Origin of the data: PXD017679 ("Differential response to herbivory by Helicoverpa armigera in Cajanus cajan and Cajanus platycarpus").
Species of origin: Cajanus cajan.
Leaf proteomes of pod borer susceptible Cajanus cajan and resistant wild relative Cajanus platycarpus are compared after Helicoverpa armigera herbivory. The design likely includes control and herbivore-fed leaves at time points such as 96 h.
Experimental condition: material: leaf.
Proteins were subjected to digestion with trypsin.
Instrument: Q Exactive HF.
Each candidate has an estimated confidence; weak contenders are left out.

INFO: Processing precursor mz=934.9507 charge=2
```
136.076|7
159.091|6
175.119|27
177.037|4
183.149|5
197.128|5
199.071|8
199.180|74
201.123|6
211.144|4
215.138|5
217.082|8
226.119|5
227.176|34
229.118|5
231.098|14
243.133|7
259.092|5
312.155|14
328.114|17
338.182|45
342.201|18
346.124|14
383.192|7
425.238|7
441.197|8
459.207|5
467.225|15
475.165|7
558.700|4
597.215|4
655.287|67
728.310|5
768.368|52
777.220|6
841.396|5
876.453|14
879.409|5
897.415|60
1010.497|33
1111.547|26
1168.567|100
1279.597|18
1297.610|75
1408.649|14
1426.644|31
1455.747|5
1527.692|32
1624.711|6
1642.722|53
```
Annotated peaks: y1 +R (175.12), y2 +Y (338.18), y3 +E (467.23), y5 +GM (655.29), y6 +I (768.37), y7 +E (897.42), y8 +L (1010.50), y9 +T (1111.55), y10 +G (1168.57), y11 +E (1297.61), y12 +E (1426.64), y13 +T (1527.69), y14 +D (1642.72), b2 +II (227.18), b3 +D (342.20), y7-H2O (879.41), y11-H2O (1279.60), y12-H2O (1408.65), y14-H2O (1624.71), b4-H2O (425.24), b8-H2O (841.40), a2 (199.18), int. TL-H2O (197.13), int. DT-H2O (199.07), int. ID-CO (201.12), int. TL (215.14), int. DT (217.08), int. ID (229.12), int. TE (231.10), int. LE (243.13), int. EE (259.09), int. DTE-H2O (328.11), int. DTE (346.12), int. IDTE (459.21), int. DTEE (475.17), imm Y (136.08)
Putative peptide: IIDTEEGTLEIGMEYR - very strong, 99%
Calculated monoisotopic mass: 1867.8873 Da
Precursor mass error: -0.3 ppm
Explained intensity: 91%
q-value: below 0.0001
Protein match: Vacuolar proton pump subunit B (KK1_008385, A0A151TQ69)
Position in protein: 7-22